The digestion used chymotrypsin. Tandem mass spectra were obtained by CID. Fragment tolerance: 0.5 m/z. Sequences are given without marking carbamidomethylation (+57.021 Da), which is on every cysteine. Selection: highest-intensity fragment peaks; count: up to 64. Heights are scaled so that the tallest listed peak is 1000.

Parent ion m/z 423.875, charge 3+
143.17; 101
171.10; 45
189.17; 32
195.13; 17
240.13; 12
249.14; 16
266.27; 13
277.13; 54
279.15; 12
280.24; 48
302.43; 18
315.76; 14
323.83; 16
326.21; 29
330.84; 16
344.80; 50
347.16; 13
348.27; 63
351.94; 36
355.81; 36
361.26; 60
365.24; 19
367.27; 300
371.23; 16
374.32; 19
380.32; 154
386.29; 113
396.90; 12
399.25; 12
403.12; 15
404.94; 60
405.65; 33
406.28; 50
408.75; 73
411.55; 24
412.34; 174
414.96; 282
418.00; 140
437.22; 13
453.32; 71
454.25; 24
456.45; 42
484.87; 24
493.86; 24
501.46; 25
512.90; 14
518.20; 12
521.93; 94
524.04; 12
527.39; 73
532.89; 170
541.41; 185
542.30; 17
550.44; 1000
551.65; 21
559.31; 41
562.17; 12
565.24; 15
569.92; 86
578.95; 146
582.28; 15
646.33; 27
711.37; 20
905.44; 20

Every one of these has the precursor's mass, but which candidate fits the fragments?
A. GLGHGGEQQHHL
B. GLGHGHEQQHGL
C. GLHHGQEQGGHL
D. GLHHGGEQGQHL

Choice B, GLGHGHEQQHGL.

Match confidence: confident, 99%
Peak annotations: y10 2+ 550.44; y10 3+ 367.27; b10 2+ or y10-H2O 2+ 541.41; b11 3+ 380.32; p-H2O 3+ 418.00; a2 143.17; y9 2+ 521.93; b11 2+ 569.92; b8 2+ 408.75; y8 2+ 453.32; b7 2+ 344.80; b6 2+ 280.24; b6 559.31; y2 189.17; y3 326.21; y8 905.44